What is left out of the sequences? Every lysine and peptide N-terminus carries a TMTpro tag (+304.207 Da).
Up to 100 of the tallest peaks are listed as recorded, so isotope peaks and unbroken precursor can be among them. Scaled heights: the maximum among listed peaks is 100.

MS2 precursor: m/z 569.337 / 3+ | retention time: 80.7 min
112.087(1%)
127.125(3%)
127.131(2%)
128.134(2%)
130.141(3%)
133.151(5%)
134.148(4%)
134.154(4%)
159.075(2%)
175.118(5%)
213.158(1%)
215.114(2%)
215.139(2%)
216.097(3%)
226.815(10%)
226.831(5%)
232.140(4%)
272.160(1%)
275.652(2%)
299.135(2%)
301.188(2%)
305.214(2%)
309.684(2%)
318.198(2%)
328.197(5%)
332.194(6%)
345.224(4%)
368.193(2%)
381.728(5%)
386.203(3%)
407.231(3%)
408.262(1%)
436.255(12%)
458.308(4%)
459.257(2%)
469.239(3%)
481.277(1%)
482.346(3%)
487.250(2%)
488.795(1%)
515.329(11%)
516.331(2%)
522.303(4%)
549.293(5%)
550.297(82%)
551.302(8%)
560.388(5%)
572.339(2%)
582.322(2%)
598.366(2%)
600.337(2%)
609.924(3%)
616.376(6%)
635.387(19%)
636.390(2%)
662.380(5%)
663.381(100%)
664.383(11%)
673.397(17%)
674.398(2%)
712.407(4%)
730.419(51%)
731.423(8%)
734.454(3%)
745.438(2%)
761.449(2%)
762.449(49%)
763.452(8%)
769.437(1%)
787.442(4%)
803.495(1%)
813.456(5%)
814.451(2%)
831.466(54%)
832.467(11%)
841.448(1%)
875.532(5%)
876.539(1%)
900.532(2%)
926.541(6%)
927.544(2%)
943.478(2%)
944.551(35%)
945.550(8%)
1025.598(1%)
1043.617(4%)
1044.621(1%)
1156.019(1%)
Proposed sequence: MNIVITGGTGLIGR, probability 0.99
Mods: only the fixed ones
Molecular formula: C68[13C]7H133N19[15N]2O21S
Bond coverage: 13 of 13
Order not shown by the fragments: none
Assignments:
112.087 immonium R-NH3
127.125 tag reporter
127.131 tag reporter
128.134 tag reporter
130.141 tag reporter
133.151 tag reporter
134.148 tag reporter
134.154 tag reporter
159.075 internal TG
175.118 y1
213.158 internal IV
215.114 y2-NH3
215.139 internal IT
216.097 internal TGG
232.140 y2
272.160 internal ITG
305.214 cleaved tag
328.197 y3-NH3
345.224 y3
407.231 y9-H2O(2+)
408.262 a1
436.255 b1
458.308 y4
515.329 y5
516.331 y5+i
522.303 a2
550.297 b2
551.302 b2+i
598.366 y6-H2O
616.376 y6
635.387 a3
636.390 a3+i
663.381 b3
664.383 b3+i
673.397 y7
674.398 y7+i
712.407 y8-H2O
730.419 y8
731.423 y8+i
734.454 a4
762.449 b4
763.452 b4+i
813.456 y9-H2O
831.466 y9
832.467 y9+i
875.532 b5
876.539 b5+i
926.541 y10-H2O
927.544 y10-H2O+i
944.551 y10
945.550 y10+i
1043.617 y11
1044.621 y11+i

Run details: Proteolysis: trypsin. Instrument for these spectra: Orbitrap Fusion Lumos.